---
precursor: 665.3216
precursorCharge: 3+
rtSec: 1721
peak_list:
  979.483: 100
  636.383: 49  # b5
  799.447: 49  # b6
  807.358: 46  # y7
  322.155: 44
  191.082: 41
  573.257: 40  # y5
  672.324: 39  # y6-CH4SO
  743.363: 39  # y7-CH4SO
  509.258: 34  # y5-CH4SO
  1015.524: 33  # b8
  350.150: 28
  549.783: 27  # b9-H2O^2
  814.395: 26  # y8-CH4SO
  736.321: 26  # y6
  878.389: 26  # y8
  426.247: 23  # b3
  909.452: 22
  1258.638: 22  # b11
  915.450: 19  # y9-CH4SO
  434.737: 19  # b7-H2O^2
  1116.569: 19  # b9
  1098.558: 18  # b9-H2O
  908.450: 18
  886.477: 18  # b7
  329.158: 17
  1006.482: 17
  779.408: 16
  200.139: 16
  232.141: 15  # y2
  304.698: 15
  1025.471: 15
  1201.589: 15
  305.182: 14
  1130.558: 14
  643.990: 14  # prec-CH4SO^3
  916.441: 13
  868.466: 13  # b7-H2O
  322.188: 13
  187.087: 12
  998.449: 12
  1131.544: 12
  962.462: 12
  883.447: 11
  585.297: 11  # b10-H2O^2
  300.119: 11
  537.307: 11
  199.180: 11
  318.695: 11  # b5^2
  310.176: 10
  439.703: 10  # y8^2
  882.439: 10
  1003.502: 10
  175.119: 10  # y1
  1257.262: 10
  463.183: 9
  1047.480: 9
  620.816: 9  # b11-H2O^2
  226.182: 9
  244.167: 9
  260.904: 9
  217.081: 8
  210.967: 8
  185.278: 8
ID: [Acetyl]-LRNPIYSETAAYGHM[Oxidation]GR
Probability correct: 0.50
Measured neutral mass: 1992.943 Da

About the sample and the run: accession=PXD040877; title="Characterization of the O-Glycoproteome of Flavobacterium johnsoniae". Derived from Flavobacterium johnsoniae UW101. Experimental condition: strain: UW101; extract: SDS-PAGE gel bands, trypsin digest. Digest: trypsin. MS instrument: Orbitrap Fusion Lumos.